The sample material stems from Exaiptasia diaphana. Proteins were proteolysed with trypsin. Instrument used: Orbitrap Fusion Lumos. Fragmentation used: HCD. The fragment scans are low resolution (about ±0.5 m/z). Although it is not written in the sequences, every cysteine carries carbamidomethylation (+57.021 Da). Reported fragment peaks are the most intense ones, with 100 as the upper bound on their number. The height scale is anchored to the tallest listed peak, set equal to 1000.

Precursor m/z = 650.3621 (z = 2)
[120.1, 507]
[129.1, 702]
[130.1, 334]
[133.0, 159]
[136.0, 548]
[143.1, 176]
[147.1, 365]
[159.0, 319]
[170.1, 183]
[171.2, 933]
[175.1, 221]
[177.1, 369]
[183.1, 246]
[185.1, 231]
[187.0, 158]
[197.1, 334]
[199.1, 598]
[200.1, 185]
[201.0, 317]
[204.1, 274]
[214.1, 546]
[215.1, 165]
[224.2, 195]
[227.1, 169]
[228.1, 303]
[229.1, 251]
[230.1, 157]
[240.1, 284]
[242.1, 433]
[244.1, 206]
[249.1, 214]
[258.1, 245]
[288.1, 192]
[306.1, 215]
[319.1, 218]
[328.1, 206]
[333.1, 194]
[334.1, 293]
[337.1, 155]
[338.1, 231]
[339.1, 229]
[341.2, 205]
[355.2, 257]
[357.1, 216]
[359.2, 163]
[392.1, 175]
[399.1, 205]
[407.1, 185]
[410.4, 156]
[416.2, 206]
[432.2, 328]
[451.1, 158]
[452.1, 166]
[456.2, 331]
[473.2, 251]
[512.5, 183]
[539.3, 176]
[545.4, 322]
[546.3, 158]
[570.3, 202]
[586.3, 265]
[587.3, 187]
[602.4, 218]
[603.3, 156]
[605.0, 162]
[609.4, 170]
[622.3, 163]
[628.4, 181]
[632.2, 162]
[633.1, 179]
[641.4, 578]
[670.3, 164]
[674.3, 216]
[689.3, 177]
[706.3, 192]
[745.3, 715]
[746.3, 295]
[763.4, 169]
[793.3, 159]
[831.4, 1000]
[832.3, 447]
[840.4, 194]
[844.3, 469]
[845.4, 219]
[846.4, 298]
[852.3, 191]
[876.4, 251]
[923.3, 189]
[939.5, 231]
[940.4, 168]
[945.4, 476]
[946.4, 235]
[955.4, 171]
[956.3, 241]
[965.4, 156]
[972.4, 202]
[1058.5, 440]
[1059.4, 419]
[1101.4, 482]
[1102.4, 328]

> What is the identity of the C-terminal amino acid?
Lysine, written K.

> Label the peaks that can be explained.
| m/z | ion |
|---|---|
| 147.1 | y1 +K |
| 204.1 | y2 +G |
| 319.1 | y3 +D |
| 432.2 | y4 +L |
| 545.4 | y5 +I |
| 674.3 | y6 +E |
| 745.3 | y7 +A |
| 844.3 | y8 +V |
| 972.4 | y9 +Q |
| 1101.4 | y10 +E |
| 199.1 | b2 +VV |
| 328.1 | b3 +E |
| 456.2 | b4 +Q |
| 129.1 | y1-H2O |
| 187.0 | y2-NH3 |
| 171.2 | a2 |
| 641.4 | prec-H2O++ |
| 546.3 | y5 13C |
| 746.3 | y7 13C |
| 845.4 | y8 13C |
| 1102.4 | y10 13C |

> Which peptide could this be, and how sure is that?
VVEQVAEILDGK
ID confidence: near certain
Alternatives: nothing close

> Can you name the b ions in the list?
b2, b3 and b4.

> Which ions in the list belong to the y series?
y1, y2, y3, y4, y5, y6, y7, y8, y9 and y10.